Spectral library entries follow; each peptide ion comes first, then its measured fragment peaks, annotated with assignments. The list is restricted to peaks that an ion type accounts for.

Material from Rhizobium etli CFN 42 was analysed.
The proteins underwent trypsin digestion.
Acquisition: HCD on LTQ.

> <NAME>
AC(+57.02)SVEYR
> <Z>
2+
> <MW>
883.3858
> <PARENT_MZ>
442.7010
133.043|388 imm(C(cam))
136.076|498 imm(Y)
158.093|445 y1-NH3
159.113|283 internal-SV-CO
175.120|1460 y1
187.109|205 internal-SV
204.081|1183 a2
220.076|254 internal-C(+57.02)S-CO
232.076|1346 b2
248.071|197 internal-C(+57.02)S
301.097|263 b3-H2O
316.151|295 internal-SVE
318.162|140 y5-H2O++
319.108|217 b3
321.157|622 y2-NH3
338.183|3061 y2
398.178|318 y6-H2O++
407.182|298 y6++
449.215|328 y3-H2O
450.196|183 y3-NH3
467.226|2054 y3
566.295|2029 y4
635.316|353 y5-H2O
636.304|170 y5-NH3
653.327|9999 y5
813.358|657 y6
END
Estimated confidence: 99%